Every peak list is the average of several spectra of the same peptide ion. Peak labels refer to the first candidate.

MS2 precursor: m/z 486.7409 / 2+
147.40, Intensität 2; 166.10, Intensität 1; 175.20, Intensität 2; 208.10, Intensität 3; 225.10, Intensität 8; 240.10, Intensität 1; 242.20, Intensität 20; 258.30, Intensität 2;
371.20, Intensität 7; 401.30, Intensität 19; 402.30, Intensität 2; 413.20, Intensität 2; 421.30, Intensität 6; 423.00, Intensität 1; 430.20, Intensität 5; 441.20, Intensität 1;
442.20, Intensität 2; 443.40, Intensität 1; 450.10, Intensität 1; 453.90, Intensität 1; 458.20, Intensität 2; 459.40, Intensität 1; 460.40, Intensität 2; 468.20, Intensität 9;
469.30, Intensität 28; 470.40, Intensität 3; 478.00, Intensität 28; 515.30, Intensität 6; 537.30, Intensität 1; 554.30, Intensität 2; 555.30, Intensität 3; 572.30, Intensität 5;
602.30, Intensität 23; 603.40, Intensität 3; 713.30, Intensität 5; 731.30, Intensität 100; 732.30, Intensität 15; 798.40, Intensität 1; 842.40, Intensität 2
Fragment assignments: 175.20 is y1, 225.10 is b2-NH3, 242.20 is b2, 258.30 is y4++, 371.20 is b3, 401.30 is y3, 402.30 is y3 13C, 421.30 is y7-H2O++, 478.00 is prec-H2O++, 515.30 is y4, 554.30 is b5-H2O, 555.30 is b5-NH3, 572.30 is b5, 602.30 is y5, 603.40 is y5 13C, 713.30 is y6-H2O, 731.30 is y6, 732.30 is y6 13C, 798.40 is b7, 842.40 is y7-NH3
Top candidate: LQESNPER
ID confidence: secure, 99%
Lower-ranked matches: none
Monoisotopic mass: 971.4672 Da
Protein: Translationally-controlled tumor protein homolog (p23fy, Q10344)
Location: 99-106

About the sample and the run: The sample under study is from Schizosaccharomyces pombe. Fragmentation = CID. Fragment tolerance: 0.5 m/z.